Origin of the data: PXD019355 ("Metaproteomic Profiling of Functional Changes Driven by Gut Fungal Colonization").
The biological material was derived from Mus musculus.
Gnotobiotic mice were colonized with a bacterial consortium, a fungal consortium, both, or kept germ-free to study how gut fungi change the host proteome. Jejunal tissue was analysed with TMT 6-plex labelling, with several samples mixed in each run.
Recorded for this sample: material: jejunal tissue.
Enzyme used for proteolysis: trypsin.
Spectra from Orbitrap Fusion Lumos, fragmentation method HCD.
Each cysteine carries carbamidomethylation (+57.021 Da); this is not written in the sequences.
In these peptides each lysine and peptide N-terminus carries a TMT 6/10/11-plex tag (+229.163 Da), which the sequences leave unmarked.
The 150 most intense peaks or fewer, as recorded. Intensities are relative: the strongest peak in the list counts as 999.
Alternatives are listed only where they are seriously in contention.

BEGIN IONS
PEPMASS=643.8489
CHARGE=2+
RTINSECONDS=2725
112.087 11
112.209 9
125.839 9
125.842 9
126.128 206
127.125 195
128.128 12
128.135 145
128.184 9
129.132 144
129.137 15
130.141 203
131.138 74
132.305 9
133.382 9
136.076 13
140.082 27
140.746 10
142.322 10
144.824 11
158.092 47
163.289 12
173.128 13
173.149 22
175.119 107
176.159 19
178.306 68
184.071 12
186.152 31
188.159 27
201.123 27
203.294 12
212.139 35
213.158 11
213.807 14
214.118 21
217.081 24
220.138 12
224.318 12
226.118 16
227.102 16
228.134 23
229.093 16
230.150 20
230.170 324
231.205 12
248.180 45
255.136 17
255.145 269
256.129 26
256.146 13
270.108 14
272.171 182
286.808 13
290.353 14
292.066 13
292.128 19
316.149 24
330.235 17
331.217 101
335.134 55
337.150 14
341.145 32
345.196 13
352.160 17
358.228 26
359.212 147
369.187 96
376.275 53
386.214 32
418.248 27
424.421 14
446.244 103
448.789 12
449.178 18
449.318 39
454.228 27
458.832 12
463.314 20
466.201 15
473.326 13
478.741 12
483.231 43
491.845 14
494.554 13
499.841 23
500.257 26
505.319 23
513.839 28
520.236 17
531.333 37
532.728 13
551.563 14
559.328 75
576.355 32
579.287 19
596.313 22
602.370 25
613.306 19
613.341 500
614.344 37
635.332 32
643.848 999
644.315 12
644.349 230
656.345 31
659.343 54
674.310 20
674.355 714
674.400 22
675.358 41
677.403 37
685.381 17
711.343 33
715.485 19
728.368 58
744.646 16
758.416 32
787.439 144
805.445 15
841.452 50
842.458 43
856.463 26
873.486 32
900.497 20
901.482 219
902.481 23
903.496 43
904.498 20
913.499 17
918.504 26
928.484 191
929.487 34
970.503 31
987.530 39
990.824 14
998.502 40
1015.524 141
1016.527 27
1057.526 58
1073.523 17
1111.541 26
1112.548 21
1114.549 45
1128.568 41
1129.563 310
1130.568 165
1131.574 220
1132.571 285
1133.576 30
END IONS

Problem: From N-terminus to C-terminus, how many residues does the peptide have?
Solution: The peptide has 9 residues.

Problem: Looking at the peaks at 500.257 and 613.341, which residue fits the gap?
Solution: Between the peaks lies a gap of 113.084, matching leucine or isoleucine (L/I), for which the residue mass is 113.084.

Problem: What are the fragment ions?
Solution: 643.848 parent²⁺, 674.355 b4, 613.341 y5, 230.170 tag ion, 255.145 y2-NH3, 644.349 parent²⁺ 13C, 901.482 b6, 126.128 reporter ion, 130.141 reporter ion, 127.125 reporter ion, 928.484 y8, 272.171 y2, 359.212 b1, 128.135 reporter ion, 787.439 b5, 129.132 reporter ion, 1015.524 b7, 175.119 y1, 446.244 b2, 331.217 a1, 369.187 y3-NH3, 559.328 b3, 131.138 reporter ion, 728.368 y6, 841.452 y7, 158.092 y1-NH3, 842.458 y7 13C, 483.231 y4-NH3, 675.358 b4 13C, 998.502 b7-NH3, 987.530 a7, 531.333 a3, 614.344 y5 13C, 929.487 y8 13C, 711.343 y6-NH3, 635.332 parent-NH3²⁺, 873.486 a6, 386.214 y3, 656.345 b4-H2O, 1016.527 b7 13C, 418.248 a2, 201.123 int(SL), 500.257 y4, 316.149 int(SLD), 228.134 int(IN), 902.481 b6 13C, 596.313 y5-NH3, 229.093 int(NN), 129.137 reporter ion, 173.128 int(SL-CO), 256.146 y2-NH3 13C, 128.128 reporter ion, 112.087 imm. R-NH3

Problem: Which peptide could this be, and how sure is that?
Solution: ESLDINNPR
Confidence in the match: 0.99